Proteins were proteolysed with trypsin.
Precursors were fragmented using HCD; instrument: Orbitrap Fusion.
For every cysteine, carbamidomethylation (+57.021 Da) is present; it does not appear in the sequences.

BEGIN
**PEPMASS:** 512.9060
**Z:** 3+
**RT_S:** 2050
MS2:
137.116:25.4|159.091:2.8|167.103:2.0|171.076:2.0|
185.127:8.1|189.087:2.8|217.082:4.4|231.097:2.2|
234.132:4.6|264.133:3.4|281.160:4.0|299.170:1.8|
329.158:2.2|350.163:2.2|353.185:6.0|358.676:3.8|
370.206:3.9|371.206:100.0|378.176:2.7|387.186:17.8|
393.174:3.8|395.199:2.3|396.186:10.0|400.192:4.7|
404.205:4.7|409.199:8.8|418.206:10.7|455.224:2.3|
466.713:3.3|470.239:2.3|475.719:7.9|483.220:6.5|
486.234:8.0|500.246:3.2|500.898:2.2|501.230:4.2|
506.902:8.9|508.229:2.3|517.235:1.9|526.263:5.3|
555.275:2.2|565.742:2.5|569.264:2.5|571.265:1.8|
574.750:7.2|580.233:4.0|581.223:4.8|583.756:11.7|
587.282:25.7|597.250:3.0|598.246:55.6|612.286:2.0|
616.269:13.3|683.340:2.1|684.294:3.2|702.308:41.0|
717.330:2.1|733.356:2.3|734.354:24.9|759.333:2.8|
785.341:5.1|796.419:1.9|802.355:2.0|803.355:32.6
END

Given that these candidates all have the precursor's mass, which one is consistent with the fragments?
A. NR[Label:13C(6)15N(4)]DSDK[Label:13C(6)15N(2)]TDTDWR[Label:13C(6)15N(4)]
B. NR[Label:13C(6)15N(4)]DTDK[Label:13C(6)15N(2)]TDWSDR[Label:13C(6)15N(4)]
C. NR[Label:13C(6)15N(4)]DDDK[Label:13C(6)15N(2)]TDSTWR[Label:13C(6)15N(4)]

A - NR[Label:13C(6)15N(4)]DSDK[Label:13C(6)15N(2)]TDTDWR[Label:13C(6)15N(4)]. The b and y ions that match come to 16 for A, 5 for B and 6 for C.

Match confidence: firm
Matched peaks:
159.091: imm(W)
185.127: y1
189.087: int TD-CO
217.082: int TD
264.133: b2-NH3
281.160: b2
358.676: b6-H2O++
371.206: y2
378.176: b3-H2O
393.174: y6-H2O++
396.186: b3
409.199: b7-H2O++
418.206: b7++
455.224: a4
466.713: b8-H2O++
470.239: y7++
475.719: b8++
483.220: b4
486.234: y3
506.902: precursor-H2O+++
517.235: b9-H2O++
571.265: y9++
574.750: b10-H2O++
580.233: b5-H2O
581.223: b5-NH3
583.756: b10++
587.282: y4
598.246: b5
684.294: y5-H2O
702.308: y5
717.330: b6-NH3
734.354: b6
785.341: y6-H2O
803.355: y6